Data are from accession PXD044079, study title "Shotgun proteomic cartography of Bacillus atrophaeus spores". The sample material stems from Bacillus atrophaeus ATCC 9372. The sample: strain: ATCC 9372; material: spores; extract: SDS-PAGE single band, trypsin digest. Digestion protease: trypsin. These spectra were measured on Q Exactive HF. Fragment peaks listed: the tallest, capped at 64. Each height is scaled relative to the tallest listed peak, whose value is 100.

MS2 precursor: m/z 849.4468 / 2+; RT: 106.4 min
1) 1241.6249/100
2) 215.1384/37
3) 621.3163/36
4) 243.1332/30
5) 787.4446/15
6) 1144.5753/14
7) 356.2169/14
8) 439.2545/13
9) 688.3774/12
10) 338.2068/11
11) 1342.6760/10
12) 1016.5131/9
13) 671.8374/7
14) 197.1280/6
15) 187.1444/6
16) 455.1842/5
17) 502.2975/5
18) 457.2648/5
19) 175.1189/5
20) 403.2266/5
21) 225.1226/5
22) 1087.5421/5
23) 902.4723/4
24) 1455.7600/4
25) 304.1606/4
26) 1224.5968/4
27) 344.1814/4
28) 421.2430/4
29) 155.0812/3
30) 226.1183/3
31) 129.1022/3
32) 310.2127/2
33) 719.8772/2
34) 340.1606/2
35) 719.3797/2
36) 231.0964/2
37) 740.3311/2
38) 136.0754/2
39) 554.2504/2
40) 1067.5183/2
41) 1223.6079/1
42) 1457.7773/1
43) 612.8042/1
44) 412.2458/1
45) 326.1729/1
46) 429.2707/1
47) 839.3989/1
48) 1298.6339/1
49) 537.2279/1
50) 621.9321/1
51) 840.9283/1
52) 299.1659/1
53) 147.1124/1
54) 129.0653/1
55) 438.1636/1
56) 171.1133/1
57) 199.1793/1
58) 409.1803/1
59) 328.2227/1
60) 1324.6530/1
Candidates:
* EILTPGANDVWVVER (99%)
Modifications: none; Monoisotopic mass: 1696.8784 Da; Intensity explained: 88%; Bonds covered: 13 of 14; Protein's organism: Bacillus atrophaeus; Precursor neutral mass: 1696.879 Da; Stretches of unproven order: E1-I2
Ions assigned: 129.0653 GA internal | 155.0812 PG internal | 175.1189 y1 | 215.1384 a2 | 225.1226 b2-H2O | 226.1183 PGA internal | 243.1332 b2 | 304.1606 y2 | 328.2227 a3 | 338.2068 b3-H2O | 340.1606 PGAN internal | 356.2169 b3 | 403.2266 y3 | 429.2707 a4 | 439.2545 b4-H2O | 455.1842 PGAND internal | 457.2648 b4 | 502.2975 y4 | 612.8042 y11-NH3++ | 621.3163 y11++ | 671.8374 y12++ | 688.3774 y5 | 719.3797 y13-H2O++ | 719.8772 y13-H2O++ M+1 | 787.4446 y6 | 840.9283 p-NH3++ | 902.4723 y7 | 1016.5131 y8 | 1087.5421 y9 | 1144.5753 y10 | 1223.6079 y11-H2O | 1224.5968 y11-NH3 | 1241.6249 y11 | 1324.6530 y12-H2O | 1342.6760 y12 | 1455.7600 y13